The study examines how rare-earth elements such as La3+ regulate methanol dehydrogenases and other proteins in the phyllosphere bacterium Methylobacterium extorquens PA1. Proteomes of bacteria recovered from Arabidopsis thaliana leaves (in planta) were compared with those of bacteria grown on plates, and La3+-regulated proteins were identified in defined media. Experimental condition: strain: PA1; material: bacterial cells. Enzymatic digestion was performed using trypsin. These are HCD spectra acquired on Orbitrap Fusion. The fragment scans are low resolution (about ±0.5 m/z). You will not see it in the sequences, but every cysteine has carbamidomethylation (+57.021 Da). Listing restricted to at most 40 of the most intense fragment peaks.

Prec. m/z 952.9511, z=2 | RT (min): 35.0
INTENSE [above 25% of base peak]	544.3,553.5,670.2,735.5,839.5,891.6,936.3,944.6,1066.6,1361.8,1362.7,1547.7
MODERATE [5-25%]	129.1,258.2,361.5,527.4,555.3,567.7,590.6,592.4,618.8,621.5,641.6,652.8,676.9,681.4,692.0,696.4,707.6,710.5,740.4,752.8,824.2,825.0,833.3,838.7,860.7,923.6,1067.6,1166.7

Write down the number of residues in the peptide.
17 amino acid residues.

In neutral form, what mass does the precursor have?
Subtract 1.00728 from the m/z and multiply the result by 2: 1903.888 Da.

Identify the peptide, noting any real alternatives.
NDKGEPVVPETADQYSR
Probability correct: 0.99

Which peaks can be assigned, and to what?
ion	m/z
y4	553.5
y9	1066.6
y12 +PVV	1361.8
y12^2	681.4
y14 +GE	1547.7
y15^2 +K	838.7
b5	544.3
b7 +PV	740.4
b8 +V	839.5
b11 +PET	1166.7
b13^2 +AD	676.9
b5-NH3	527.4
y9 iso1	1067.6
y12 iso1	1362.7

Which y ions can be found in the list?
y4, y9, y12, y14 and y15.

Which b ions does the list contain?
b5, b7, b8, b11 and b13.

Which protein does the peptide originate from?
Cytochrome c1 (KEC54_14390, A0AAX3W8Q0), residues 220 to 236 (other genes whose proteins hold it: 2).